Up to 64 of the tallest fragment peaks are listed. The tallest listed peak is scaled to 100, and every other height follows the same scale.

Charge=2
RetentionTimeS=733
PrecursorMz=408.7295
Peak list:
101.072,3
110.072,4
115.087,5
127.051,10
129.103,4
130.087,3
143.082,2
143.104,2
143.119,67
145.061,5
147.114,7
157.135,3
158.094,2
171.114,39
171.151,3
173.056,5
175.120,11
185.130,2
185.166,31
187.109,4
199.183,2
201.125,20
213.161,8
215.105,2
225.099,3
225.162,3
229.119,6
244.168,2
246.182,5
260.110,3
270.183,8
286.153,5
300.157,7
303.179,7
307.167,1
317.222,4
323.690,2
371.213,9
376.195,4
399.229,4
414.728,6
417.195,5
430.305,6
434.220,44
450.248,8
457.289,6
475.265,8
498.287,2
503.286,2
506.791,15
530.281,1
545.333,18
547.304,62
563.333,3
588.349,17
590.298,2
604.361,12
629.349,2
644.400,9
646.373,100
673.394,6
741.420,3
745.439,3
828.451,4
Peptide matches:
1. GDVDLAVK	90%
Modifications: none
Chemical formula: C35H61N9O13
Calculated monoisotopic mass: 815.4389 Da
Explained intensity: 12%
Protein: MarR-type HTH domain (DEACI_0670, A0A8S0WW30)
Protein positions: 38-45
Precursor neutral mass: 815.444 Da
Order taken from the database: G1-D2
Peak annotations: 147.114 y(1)+, 246.182 y(2)+, 317.222 y(3)+, 430.305 y(4)+, 545.333 y(5)+, 644.400 y(6)+, 173.056 b(2)+, 129.103 y(1)-H2O+, 130.087 y(1)-NH3+, 741.420 y(7)-H2O+, 371.213 y(7)-H2O++, 145.061 a(2)+

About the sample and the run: Species sampled: Acididesulfobacillus acetoxydans. The sample: strain: DSM 29876; material: cells; medium: anoxic basal medium with glycerol and yeast extract; time: mid-exponential phase; treatment: nitrate as electron acceptor (20 mM nitrate). Cleavage enzyme: trypsin. The spectra come from Orbitrap Exploris 480, and fragmentation was by HCD.